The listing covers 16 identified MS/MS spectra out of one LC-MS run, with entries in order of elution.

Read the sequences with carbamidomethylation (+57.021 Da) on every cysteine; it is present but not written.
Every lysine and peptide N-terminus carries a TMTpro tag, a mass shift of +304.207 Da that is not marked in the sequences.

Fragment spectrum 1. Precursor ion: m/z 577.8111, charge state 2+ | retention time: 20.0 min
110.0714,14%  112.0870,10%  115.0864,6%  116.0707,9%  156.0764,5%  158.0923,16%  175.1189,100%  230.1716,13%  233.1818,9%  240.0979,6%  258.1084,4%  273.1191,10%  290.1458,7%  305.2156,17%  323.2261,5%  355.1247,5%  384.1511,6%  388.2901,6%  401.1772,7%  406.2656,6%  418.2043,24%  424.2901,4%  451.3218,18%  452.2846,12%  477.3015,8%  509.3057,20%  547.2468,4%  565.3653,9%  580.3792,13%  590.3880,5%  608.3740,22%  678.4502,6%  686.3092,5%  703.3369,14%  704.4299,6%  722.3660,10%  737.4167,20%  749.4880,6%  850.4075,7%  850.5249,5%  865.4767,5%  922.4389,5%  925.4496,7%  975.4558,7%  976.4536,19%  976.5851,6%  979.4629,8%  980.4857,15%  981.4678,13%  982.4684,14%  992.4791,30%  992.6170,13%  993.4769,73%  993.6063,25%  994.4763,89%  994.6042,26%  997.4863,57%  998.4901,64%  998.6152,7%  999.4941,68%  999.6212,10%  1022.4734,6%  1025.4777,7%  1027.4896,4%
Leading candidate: FGVEQDR, very strong, 99%
PTMs: only the fixed ones; Precursor neutral mass: 1153.608 Da
Peaks accounted for: 175.1189 y1 | 418.2043 y3 | 608.3740 b3 | 737.4167 b4 | 509.3057 b2 | 305.2156 whole tag | 158.0923 y1-17 | 703.3369 y6 | 580.3792 a3 | 452.2846 b1 | 112.0870 immonium R-17 | 273.1191 y2-17 | 401.1772 y3-17 | 290.1458 y2 | 686.3092 y6-17 | 865.4767 b5 | 424.2901 a1 | 547.2468 y4

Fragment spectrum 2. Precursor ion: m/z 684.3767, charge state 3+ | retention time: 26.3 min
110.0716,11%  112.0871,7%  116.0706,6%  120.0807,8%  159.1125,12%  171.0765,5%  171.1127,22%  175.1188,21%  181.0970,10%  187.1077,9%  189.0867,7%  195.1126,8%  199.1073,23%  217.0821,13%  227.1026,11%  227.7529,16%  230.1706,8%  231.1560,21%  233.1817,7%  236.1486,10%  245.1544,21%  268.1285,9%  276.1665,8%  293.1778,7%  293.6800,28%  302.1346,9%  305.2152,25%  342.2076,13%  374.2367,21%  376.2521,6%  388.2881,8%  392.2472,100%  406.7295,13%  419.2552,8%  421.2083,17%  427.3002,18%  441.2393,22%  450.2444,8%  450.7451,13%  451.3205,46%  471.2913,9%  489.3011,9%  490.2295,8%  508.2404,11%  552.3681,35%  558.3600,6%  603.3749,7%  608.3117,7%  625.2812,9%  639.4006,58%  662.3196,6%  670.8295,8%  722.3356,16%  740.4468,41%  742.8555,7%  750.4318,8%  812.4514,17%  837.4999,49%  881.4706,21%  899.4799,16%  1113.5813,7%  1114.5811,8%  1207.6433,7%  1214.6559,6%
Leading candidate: SPPPESVDTPTSTK, very strong, 99%
PTMs: only the fixed ones; Precursor neutral mass: 2050.108 Da
Peaks accounted for: 392.2472 b1 | 639.4006 y3 | 837.4999 y5 | 451.3205 y1 | 740.4468 y4 | 552.3681 y2 | 305.2152 whole tag | 199.1073 TP internal | 171.1127 TP-28 internal | 881.4706 b6-18 | 812.4514 b5 | 421.2083 PPPE internal | 899.4799 b6 | 217.0821 ES internal | 159.1125 SV-28 internal | 508.2404 PPPES internal | 227.1026 PE internal | 181.0970 TP-18 internal | 471.2913 b2-18 | 625.2812 PPESVD internal | 489.3011 b2 | 187.1077 SV internal | 302.1346 SVD internal | 1114.5811 b8 isotope | 419.2552 y5(2+) | 195.1126 PP internal | 1113.5813 b8 | 189.0867 TS internal | 558.3600 a3 | 171.0765 TS-18 internal

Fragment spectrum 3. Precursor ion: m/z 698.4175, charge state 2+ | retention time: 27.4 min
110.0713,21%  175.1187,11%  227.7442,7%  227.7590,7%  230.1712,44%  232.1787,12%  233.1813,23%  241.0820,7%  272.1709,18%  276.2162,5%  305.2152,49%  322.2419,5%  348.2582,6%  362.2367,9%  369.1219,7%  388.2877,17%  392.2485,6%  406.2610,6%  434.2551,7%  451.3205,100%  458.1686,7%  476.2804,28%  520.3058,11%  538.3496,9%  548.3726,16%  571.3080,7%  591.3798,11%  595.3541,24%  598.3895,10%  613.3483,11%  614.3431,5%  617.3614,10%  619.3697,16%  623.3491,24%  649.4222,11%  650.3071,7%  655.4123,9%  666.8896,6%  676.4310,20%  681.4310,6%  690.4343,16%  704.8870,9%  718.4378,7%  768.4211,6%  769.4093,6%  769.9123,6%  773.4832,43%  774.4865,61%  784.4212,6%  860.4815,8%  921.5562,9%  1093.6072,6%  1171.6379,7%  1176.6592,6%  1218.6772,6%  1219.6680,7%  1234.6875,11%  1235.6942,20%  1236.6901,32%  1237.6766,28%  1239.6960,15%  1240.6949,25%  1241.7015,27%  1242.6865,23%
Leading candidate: GNFPPQK, strong, 90%
PTMs: only the fixed ones; Precursor neutral mass: 1394.820 Da
Peaks accounted for: 451.3205 y1 | 305.2152 whole tag | 773.4832 y4 | 476.2804 b2 | 623.3491 b3 | 595.3541 a3 | 676.4310 y3 | 362.2367 b1

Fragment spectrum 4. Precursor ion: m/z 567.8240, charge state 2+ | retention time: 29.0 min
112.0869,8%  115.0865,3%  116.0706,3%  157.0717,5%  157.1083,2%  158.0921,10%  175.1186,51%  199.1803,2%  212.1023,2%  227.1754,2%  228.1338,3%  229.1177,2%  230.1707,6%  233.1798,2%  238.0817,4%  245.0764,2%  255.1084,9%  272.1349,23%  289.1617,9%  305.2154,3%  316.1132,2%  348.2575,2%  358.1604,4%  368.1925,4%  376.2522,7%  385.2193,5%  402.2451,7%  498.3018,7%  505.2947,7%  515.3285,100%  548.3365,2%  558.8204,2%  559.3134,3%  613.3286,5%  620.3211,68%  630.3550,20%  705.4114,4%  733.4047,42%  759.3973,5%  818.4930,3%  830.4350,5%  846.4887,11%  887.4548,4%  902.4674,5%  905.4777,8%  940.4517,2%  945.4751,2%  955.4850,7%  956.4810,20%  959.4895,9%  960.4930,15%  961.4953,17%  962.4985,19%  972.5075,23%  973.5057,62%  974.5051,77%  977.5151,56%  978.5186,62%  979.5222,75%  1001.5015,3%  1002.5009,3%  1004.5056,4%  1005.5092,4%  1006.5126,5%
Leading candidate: AEDLLNR, very strong, 99%
PTMs: only the fixed ones; Precursor neutral mass: 1133.633 Da
Peaks accounted for: 515.3285 y4 | 620.3211 b3 | 175.1186 y1 | 733.4047 b4 | 272.1349 y2-17 | 630.3550 y5 | 846.4887 b5 | 158.0921 y1-17 | 289.1617 y2 | 112.0869 immonium R-17 | 402.2451 y3 | 505.2947 b2 | 498.3018 y4-17 | 376.2522 b1 | 385.2193 y3-17 | 759.3973 y6 | 613.3286 y5-17 | 705.4114 a4 | 358.1604 EDL internal | 818.4930 a5 | 559.3134 p-17(2+) | 228.1338 LN internal | 305.2154 whole tag | 348.2575 a1 | 199.1803 LL-28 internal | 245.0764 ED internal | 227.1754 LL internal | 229.1177 DL internal | 157.1083 y1-18 | 558.8204 p-18(2+)

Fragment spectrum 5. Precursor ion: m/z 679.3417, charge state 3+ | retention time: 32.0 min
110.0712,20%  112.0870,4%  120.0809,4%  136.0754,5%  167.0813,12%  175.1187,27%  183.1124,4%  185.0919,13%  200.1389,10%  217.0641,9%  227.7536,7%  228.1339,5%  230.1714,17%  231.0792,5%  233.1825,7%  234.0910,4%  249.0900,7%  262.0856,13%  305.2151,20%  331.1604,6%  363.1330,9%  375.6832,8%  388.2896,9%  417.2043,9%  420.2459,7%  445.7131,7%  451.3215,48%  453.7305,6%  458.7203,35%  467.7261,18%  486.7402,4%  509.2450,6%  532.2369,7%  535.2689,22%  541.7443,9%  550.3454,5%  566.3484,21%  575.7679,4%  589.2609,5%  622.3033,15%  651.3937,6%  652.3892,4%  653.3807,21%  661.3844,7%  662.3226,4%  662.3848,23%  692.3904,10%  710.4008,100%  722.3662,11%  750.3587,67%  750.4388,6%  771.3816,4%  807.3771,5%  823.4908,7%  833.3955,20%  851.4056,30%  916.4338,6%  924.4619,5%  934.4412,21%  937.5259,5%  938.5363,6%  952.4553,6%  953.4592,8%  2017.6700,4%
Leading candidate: DDSGATTM(+15.99)NIGSDK, very strong, 99%
PTMs: oxidation on M8; Precursor neutral mass: 2035.003 Da
Peaks accounted for: 710.4008 y4 | 750.3587 b5 | 451.3215 y1 | 851.4056 b6 | 535.2689 b2 | 653.3807 y3 | 566.3484 y2 | 934.4412 b7-18 | 833.3955 b6-18 | 305.2151 whole tag | 622.3033 b3 | 262.0856 M(+15.99)N internal | 722.3662 a5 | 200.1389 NI-28 internal | 692.3904 y4-18 | 363.1330 TM(+15.99)N internal | 249.0900 TM(+15.99) internal | 823.4908 y5 | 420.2459 b1 | 331.1604 GATT internal | 952.4553 b7 | 231.0792 TM(+15.99)-18 internal | 924.4619 a7 | 937.5259 y6 | 228.1339 NI internal | 234.0910 M(+15.99)N-28 internal

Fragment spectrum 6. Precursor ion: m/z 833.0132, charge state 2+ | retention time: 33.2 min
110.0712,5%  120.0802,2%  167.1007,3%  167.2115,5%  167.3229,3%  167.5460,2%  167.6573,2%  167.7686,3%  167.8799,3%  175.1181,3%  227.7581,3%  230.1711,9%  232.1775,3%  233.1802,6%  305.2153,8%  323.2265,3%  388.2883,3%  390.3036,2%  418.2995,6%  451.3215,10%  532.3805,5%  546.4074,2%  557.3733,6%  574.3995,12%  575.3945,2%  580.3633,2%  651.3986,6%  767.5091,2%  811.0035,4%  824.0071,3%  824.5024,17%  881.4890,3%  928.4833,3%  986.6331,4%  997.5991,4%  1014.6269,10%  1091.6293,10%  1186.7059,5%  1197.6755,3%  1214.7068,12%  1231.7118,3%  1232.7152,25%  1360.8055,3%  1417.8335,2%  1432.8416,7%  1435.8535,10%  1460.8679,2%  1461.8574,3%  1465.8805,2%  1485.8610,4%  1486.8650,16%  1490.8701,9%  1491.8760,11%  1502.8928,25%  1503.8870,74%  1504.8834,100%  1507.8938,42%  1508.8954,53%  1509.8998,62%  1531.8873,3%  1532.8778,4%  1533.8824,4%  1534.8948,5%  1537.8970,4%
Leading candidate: IRPLTEAEK, very strong, 99%
PTMs: only the fixed ones; Precursor neutral mass: 1664.012 Da
Peaks accounted for: 824.5024 p-17(2+) | 1214.7068 b8 | 574.3995 b2 | 1091.6293 y7 | 451.3215 y1 | 1014.6269 b6 | 305.2153 whole tag | 418.2995 b1 | 557.3733 b2-17 | 651.3986 y3 | 1186.7059 a8 | 986.6331 a6 | 997.5991 b6-17 | 824.0071 p-18(2+) | 881.4890 y5 | 1197.6755 b8-17 | 767.5091 b4-17 | 390.3036 a1 | 580.3633 y2 | 546.4074 a2

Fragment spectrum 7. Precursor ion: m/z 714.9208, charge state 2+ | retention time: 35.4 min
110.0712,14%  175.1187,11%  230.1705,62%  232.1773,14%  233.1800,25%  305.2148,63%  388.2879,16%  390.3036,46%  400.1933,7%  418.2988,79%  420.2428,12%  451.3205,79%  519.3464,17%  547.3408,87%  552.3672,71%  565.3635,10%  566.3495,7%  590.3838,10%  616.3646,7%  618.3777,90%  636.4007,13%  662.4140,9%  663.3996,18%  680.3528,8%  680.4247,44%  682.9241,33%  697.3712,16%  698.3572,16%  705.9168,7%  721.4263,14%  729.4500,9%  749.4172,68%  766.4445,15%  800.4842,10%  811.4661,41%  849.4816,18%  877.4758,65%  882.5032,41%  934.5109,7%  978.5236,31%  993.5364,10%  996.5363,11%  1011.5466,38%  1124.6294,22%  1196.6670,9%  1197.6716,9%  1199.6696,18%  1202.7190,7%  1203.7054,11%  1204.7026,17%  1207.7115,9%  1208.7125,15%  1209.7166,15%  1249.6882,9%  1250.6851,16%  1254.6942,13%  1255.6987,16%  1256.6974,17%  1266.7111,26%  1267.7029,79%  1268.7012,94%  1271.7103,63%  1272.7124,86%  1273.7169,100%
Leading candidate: LEAMQTK, very strong, 99%
PTMs: only the fixed ones; Precursor neutral mass: 1427.827 Da
Peaks accounted for: 618.3777 b3 | 547.3408 b2 | 418.2988 b1 | 451.3205 y1 | 552.3672 y2 | 749.4172 b4 | 877.4758 b5 | 305.2148 whole tag | 390.3036 a1 | 680.4247 y3 | 811.4661 y4 | 882.5032 y5 | 1011.5466 y6 | 978.5236 b6 | 849.4816 a5 | 663.3996 y3-17 | 519.3464 a2 | 721.4263 a4 | 993.5364 y6-18 | 590.3838 a3 | 662.4140 y3-18 | 705.9168 p-18(2+)

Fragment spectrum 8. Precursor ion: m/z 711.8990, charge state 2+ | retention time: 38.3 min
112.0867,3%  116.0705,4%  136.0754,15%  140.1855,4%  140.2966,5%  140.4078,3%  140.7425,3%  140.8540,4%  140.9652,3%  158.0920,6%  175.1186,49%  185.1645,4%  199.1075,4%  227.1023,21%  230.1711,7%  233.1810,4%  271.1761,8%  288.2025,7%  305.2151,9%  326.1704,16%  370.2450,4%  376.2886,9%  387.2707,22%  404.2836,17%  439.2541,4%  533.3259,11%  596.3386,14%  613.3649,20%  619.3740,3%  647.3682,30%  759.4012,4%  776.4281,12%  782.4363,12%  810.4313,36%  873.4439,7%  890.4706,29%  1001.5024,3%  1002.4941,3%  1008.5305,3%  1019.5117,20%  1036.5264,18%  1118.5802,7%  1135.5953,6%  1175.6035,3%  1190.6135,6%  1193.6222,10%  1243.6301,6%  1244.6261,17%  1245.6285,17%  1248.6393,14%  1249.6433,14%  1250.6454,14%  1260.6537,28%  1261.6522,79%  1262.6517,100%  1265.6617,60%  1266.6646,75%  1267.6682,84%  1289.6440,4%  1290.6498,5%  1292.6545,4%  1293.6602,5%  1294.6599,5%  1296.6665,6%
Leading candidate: VENYPEVIR, very strong, 99%
PTMs: only the fixed ones; Precursor neutral mass: 1421.783 Da
Peaks accounted for: 175.1186 y1 | 810.4313 b4 | 647.3682 b3 | 890.4706 y7 | 387.2707 y3 | 1019.5117 y8 | 613.3649 y5 | 1036.5264 b6 | 404.2836 b1 | 326.1704 PEV internal | 136.0754 immonium Y | 596.3386 y5-17 | 782.4363 a4 | 776.4281 y6 | 533.3259 b2 | 376.2886 a1 | 305.2151 whole tag | 271.1761 y2-17 | 873.4439 y7-17 | 288.2025 y2 | 158.0920 y1-17 | 1135.5953 b7 | 439.2541 PEVI internal | 370.2450 y3-17 | 759.4012 y6-17 | 1008.5305 a6 | 1002.4941 y8-17 | 1001.5024 y8-18 | 112.0867 immonium R-17 | 619.3740 a3

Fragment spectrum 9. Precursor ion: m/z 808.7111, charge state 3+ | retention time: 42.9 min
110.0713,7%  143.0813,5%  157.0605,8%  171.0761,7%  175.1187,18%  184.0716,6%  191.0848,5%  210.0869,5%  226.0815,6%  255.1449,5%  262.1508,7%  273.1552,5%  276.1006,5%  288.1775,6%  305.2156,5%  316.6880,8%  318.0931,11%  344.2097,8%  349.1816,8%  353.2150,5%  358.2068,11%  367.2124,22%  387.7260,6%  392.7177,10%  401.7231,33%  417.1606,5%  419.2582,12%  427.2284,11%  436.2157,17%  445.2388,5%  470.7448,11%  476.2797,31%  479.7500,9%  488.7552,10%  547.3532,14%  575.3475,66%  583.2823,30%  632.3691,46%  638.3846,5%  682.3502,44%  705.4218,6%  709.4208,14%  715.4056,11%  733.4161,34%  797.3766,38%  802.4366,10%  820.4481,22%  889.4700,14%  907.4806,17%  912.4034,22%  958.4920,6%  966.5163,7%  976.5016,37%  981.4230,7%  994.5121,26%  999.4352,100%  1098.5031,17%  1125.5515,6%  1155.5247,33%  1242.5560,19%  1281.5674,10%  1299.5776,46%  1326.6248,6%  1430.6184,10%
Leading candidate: NGVGTSSSMGSGVSDDVFSSSR, very strong, 99%
PTMs: only the fixed ones; Precursor neutral mass: 2423.111 Da
Peaks accounted for: 999.4352 y9 | 575.3475 b3 | 1299.5776 y13 | 632.3691 b4 | 682.3502 y6 | 797.3766 y7 | 976.5016 b8-18 | 733.4161 b5 | 1155.5247 y11 | 476.2797 b2 | 583.2823 y5 | 994.5121 b8 | 912.4034 y8 | 820.4481 b6 | 1242.5560 y12 | 175.1187 y1 | 907.4806 b7 | 1098.5031 y10 | 436.2157 y4 | 889.4700 b7-18 | 547.3532 a3 | 419.2582 b1 | 715.4056 b5-18 | 318.0931 SDD internal | 802.4366 b6-18 | 1281.5674 y13-18 | 1430.6184 y14 | 349.1816 y3 | 262.1508 y2 | 981.4230 y9-18 | 966.5163 a8 | 1125.5515 b9 | 705.4218 a5 | 1326.6248 b12 | 417.1606 VSDD internal | 276.1006 SMG internal | 305.2156 whole tag

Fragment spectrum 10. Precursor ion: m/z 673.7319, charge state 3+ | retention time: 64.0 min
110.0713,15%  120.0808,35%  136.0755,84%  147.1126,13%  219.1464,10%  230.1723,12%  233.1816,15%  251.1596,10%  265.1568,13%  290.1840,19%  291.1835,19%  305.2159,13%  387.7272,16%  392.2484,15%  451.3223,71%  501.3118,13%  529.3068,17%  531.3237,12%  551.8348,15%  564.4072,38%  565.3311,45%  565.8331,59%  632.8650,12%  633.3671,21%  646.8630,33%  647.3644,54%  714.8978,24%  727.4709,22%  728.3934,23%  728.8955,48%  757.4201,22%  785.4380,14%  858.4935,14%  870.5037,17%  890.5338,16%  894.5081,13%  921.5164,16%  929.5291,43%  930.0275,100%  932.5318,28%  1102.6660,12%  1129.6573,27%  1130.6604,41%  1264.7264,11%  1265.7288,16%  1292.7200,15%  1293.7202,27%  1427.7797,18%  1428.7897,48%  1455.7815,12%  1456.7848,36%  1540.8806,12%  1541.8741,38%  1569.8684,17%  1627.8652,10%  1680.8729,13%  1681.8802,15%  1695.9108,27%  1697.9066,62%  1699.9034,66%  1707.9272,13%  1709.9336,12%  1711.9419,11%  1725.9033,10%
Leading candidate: SRPELLEYYIK, very strong, 99%
PTMs: only the fixed ones; Precursor neutral mass: 2018.174 Da
Peaks accounted for: 136.0755 immonium Y | 451.3223 y1 | 565.8331 b7(2+) isotope | 565.3311 b7(2+) | 564.4072 y2 | 646.8630 b8(2+) | 1129.6573 b7 | 728.3934 b9(2+) | 757.4201 b4-17 | 727.4709 y3 | 870.5037 b5-17 | 890.5338 y4 | 387.7272 b4(2+) | 1265.7288 a8 isotope | 392.2484 b1 | 1292.7200 b8 | 305.2159 whole tag | 531.3237 b2-17 | 1455.7815 b9 | 1264.7264 a8

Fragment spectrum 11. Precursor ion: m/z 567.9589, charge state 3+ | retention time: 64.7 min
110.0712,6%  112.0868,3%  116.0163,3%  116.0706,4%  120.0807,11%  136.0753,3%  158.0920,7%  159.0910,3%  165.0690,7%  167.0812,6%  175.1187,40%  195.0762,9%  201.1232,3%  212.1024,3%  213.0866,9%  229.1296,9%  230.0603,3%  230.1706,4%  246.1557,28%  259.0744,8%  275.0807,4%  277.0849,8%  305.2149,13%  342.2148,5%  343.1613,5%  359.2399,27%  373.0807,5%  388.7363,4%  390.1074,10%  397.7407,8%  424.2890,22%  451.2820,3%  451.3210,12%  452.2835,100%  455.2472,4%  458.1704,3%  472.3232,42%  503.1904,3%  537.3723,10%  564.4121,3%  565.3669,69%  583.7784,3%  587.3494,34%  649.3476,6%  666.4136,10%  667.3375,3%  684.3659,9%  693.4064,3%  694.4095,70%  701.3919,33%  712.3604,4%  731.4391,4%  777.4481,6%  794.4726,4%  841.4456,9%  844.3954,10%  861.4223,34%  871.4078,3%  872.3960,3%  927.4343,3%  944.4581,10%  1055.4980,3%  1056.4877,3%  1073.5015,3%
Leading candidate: FLEM(+15.99)CNDLLAR, very strong, 99%
PTMs: oxidation on M4; Precursor neutral mass: 1700.855 Da
Peaks accounted for: 452.2835 b1 | 694.4095 b3 | 565.3669 b2 | 472.3232 y4 | 175.1187 y1 | 861.4223 y7 | 587.3494 y5 | 701.3919 y6 | 246.1557 y2 | 359.2399 y3 | 424.2890 a1 | 305.2149 whole tag | 120.0807 immonium F | 844.3954 y7-17 | 537.3723 a2 | 944.4581 y8-64 | 390.1074 CND internal | 666.4136 a3 | 229.1296 y2-17 | 841.4456 b4 | 684.3659 y6-17 | 259.0744 EM(+15.99)-18 internal | 277.0849 EM(+15.99) internal | 158.0920 y1-17 | 777.4481 b4-64 | 343.1613 NDL internal | 342.2148 y3-17 | 275.0807 CN internal | 1073.5015 y9-64 | 503.1904 CNDL internal | 112.0868 immonium R-17

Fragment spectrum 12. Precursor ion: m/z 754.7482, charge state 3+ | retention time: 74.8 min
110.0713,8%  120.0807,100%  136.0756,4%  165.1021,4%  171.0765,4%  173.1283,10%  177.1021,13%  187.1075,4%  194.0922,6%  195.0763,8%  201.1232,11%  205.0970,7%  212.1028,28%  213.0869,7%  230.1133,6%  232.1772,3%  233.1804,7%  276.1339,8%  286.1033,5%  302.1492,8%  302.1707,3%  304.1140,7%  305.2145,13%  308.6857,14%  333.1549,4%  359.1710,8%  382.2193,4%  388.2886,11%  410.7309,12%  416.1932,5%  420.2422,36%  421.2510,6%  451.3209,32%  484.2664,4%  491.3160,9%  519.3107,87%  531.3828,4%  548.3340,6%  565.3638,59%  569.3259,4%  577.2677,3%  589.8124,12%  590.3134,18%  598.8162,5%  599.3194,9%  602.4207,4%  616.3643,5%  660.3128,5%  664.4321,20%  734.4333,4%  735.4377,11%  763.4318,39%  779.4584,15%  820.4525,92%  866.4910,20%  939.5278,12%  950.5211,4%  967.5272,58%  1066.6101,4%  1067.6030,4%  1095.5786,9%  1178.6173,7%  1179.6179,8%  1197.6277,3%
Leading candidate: DVPFGFQTVTSDVNK, very strong, 99%
PTMs: only the fixed ones; Precursor neutral mass: 2261.223 Da
Peaks accounted for: 120.0807 immonium F | 820.4525 b5 | 519.3107 b2 | 565.3638 y2 | 967.5272 b6 | 763.4318 b4 | 420.2422 b1 | 451.3209 y1 | 212.1028 QT-18 internal | 664.4321 y3 | 866.4910 y5 | 779.4584 y4 | 177.1021 FG-28 internal | 305.2145 whole tag | 939.5278 a6 | 735.4377 a4 | 201.1232 TV internal | 173.1283 TV-28 internal | 1095.5786 b7 | 491.3160 a2 | 1179.6179 b8-18 isotope | 276.1339 FQ internal | 302.1492 PFG internal | 205.0970 FG internal | 1178.6173 b8-18 | 304.1140 TSD internal | 548.3340 y2-17 | 230.1133 QT internal | 286.1033 TSD-18 internal | 616.3643 b3 | 950.5211 y6-17 | 1066.6101 y7 | 333.1549 GFQ internal | 302.1707 TVT internal

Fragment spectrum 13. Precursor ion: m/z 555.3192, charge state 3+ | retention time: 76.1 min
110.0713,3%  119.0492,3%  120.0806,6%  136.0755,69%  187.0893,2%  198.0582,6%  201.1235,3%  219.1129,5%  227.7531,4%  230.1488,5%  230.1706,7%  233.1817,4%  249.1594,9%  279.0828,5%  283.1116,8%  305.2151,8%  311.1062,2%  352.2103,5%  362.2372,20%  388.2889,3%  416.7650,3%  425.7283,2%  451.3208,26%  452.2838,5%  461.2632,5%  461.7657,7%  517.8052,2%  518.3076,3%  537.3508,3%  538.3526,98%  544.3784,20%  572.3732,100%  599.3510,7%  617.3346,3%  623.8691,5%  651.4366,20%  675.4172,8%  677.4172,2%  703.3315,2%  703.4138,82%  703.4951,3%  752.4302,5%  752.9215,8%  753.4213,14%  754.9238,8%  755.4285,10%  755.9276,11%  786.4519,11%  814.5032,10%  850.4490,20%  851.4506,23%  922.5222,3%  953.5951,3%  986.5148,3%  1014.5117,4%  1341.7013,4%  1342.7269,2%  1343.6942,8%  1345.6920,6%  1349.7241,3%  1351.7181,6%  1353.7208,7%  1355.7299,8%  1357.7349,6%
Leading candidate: GPLMM(+15.99)YISK, very strong, 99%
PTMs: oxidation on M5; Precursor neutral mass: 1662.936 Da
Peaks accounted for: 572.3732 b3 | 538.3526 y2 | 703.4138 b4 | 136.0755 immonium Y | 451.3208 y1 | 651.4366 y3 | 544.3784 a3 | 362.2372 b1 | 850.4490 b5 | 786.4519 b5-64 | 814.5032 y4 | 675.4172 a4 | 305.2151 whole tag | 283.1116 M(+15.99)Y-28 internal | 279.0828 MM(+15.99) internal | 201.1235 IS internal | 311.1062 M(+15.99)Y internal

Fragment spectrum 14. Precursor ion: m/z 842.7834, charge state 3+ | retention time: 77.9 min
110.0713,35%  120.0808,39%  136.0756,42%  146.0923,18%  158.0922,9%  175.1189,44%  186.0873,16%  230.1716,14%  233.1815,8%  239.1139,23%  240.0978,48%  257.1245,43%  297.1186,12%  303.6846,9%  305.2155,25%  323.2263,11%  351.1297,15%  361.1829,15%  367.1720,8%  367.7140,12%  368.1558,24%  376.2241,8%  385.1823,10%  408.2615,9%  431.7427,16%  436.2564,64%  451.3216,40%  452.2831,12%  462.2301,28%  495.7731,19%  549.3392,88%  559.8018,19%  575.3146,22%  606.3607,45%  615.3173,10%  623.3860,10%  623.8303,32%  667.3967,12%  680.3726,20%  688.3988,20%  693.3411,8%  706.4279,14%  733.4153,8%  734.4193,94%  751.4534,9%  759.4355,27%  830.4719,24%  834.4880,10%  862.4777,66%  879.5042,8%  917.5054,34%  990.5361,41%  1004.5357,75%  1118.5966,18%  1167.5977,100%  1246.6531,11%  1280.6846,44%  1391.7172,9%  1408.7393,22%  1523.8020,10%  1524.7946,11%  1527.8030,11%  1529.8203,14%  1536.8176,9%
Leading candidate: MLGQQQQQLYSSAALLTGER, very strong, 99%
PTMs: only the fixed ones; Precursor neutral mass: 2525.328 Da
Peaks accounted for: 1167.5977 y11 | 734.4193 b4 | 549.3392 b2 | 1004.5357 y10 | 862.4777 b5 | 436.2564 b1 | 606.3607 b3 | 1280.6846 y12 | 175.1189 y1 | 257.1245 QQ internal | 136.0756 immonium Y | 990.5361 b6 | 917.5054 y9 | 462.2301 y4 | 759.4355 y7 | 305.2155 whole tag | 830.4719 y8 | 575.3146 y5 | 1408.7393 y13 | 688.3988 y6 | 1118.5966 b7 | 186.0873 GQ internal | 361.1829 y3 | 706.4279 a4 | 1246.6531 b8 | 385.1823 QQQ internal | 834.4880 a5 | 1391.7172 y13-17 | 408.2615 a1 | 158.0922 y1-17

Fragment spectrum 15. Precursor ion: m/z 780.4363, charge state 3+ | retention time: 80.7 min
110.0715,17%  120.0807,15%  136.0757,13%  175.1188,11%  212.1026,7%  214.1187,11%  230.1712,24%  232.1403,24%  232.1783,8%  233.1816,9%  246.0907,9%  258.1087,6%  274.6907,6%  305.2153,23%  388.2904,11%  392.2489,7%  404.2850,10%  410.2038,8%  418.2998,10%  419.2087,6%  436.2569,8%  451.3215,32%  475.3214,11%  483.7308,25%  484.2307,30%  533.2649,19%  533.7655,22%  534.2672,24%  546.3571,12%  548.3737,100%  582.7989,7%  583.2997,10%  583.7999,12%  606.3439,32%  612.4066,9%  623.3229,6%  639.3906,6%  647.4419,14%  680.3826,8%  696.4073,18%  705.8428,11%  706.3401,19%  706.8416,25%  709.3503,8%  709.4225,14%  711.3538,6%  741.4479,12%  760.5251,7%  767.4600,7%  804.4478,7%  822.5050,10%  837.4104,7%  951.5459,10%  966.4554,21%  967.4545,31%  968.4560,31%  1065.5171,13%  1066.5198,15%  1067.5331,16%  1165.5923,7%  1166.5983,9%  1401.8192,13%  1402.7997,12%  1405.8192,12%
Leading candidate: MEGSQEVVNMAVIVPK, very strong, 99%
PTMs: only the fixed ones; Precursor neutral mass: 2338.287 Da
Peaks accounted for: 548.3737 y2 | 451.3215 y1 | 305.2153 whole tag | 966.4554 b6 | 1066.5198 b7 isotope | 647.4419 y3 | 1065.5171 b7 | 709.3503 b4 | 436.2569 b1 | 837.4104 b5 | 760.5251 y4 | 274.6907 y2(2+)

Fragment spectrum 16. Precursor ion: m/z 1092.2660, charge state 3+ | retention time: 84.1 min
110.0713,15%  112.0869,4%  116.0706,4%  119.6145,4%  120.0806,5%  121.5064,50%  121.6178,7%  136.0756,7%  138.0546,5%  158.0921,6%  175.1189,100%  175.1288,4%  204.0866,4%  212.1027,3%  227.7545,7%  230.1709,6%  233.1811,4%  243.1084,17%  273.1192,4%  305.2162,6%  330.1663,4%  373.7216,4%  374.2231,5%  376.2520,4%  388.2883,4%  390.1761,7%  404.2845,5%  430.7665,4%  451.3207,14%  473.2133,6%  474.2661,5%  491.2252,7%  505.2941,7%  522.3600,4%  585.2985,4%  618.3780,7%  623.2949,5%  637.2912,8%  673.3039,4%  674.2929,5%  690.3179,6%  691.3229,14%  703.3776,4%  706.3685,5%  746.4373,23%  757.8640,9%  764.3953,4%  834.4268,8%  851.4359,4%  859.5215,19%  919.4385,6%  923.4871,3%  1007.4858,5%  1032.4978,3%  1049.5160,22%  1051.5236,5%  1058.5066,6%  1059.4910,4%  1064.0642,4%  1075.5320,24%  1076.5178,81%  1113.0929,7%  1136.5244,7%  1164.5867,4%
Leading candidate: AELQLPPPPPPGHYGAWAAQELQAK, strong, 90%
PTMs: only the fixed ones; Precursor neutral mass: 3273.776 Da
Peaks accounted for: 746.4373 b4 | 859.5215 b5 | 110.0713 immonium H | 451.3207 y1 | 136.0756 immonium Y | 505.2941 b2 | 618.3780 b3 | 305.2162 whole tag | 376.2520 b1 | 522.3600 y2

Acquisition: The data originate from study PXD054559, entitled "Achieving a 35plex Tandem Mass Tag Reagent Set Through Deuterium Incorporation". Taxon: Homo sapiens. The study extends TMTpro isobaric tagging to a 35-plex set by adding deuterium-containing reporter variants, normalising non-deuterated and deuterated channels as separate sub-plexes joined by a bridge channel. The approach was applied to compare protein expression between human cell lines and to a cysteine chemoproteomics experiment for compounds binding Pin1 cysteine-113. The sample: material: cells. Proteolysis was carried out with trypsin. Peptide fragmentation: HCD.